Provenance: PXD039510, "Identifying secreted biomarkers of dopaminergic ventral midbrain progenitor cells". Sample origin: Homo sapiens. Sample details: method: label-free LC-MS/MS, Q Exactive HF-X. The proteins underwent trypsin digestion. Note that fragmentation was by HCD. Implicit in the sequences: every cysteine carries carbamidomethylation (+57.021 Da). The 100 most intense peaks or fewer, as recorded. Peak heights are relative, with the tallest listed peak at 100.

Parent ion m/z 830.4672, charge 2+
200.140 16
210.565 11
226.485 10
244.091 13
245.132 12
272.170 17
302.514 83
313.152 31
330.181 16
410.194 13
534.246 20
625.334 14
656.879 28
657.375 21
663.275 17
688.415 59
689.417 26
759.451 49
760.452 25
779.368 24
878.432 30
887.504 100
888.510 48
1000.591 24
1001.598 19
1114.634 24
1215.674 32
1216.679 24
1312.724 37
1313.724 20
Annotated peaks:
y6	688.415
y7	759.451
y8	887.504
y9	1000.591
y10	1114.634
y11	1215.674
y12	1312.724
y12 2+	656.879
b3-H2O	330.181
int PTN	313.152
y12 2+ M+1	657.375
y6 M+1	689.417
y7 M+1	760.452
y8 M+1	888.510
y9 M+1	1001.598
y11 M+1	1216.679
y12 M+1	1313.724
Peptide: LSFPTNIQAPAVVFR
Reliability: almost certain
Mods: none
Calculated mass: 1658.9144 Da
Mass error: +3.3 ppm
Explained intensity: 68%
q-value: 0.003
Protein match: Isoform C of Fibulin-1 (FBLN1, P23142-4)
Location: 591-605
Taxon: Homo sapiens
Precursor neutral mass: 1658.920 Da
Peptide ends: one end was not made by the enzyme
Residues whose order the peaks leave open: L1-F3, P10-R15